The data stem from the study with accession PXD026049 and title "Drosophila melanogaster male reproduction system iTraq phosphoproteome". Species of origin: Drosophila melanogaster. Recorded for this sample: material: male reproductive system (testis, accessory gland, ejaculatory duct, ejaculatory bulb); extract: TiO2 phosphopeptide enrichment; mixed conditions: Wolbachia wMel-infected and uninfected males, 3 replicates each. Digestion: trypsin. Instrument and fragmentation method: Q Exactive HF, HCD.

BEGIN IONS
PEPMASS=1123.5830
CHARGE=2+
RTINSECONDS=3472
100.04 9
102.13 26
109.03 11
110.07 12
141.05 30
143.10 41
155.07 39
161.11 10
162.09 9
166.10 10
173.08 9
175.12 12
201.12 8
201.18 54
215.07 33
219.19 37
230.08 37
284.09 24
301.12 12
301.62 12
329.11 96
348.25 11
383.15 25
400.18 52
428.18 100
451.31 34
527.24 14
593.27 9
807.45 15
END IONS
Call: (+42.01)-GDNVVTELNNLDLNNQK(+304.21) (90%)
Precursor error: +1.0 ppm
Intensity explained: 46%
Protein: threonine--tRNA ligase (ThrRS, Q8IGC5)
Residues: 2-18
Organism: Drosophila melanogaster
Observed mass: 2245.151 Da
Labelled peaks:
428.18,b4
329.11,b3
400.18,a4
451.31,y1
215.07,b2
807.45,y4
527.24,b5
301.12,a3
100.04,b1